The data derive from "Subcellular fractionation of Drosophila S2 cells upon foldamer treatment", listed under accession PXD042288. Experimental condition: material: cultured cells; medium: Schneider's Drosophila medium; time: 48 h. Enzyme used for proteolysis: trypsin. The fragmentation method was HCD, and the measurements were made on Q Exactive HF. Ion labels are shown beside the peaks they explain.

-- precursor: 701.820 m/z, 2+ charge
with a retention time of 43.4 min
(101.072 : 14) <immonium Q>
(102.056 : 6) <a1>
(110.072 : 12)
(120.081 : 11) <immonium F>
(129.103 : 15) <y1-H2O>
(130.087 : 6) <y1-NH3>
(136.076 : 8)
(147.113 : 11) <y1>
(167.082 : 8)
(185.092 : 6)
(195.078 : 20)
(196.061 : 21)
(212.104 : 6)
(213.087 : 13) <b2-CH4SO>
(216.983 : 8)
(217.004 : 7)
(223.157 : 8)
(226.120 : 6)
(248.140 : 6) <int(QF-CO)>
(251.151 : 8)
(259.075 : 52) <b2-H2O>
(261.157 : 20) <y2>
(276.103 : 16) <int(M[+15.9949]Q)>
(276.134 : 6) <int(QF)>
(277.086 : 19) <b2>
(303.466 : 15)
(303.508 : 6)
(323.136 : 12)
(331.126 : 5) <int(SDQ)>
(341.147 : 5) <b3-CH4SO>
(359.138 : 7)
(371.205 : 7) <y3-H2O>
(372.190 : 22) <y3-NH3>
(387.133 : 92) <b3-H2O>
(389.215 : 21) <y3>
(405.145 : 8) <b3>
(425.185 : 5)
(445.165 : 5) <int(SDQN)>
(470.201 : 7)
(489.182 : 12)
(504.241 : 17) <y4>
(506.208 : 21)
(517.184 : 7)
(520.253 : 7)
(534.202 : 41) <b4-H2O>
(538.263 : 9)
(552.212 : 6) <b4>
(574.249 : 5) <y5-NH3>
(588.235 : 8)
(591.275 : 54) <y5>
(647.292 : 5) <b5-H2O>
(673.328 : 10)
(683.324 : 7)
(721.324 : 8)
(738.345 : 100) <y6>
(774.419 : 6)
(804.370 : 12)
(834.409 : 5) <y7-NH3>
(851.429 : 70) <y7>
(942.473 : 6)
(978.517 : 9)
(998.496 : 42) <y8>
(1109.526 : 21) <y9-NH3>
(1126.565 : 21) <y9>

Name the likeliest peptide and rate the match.
1. EM[+15.9949]QFLFSDQNK	almost certain, 99%

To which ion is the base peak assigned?
That's y6 at m/z 738.345, in other words the last 6 residues (FSDQNK), charge 1+.

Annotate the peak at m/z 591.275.
m/z 591.275 is identified as y5, representing the last 5 residues (SDQNK), charge 1+.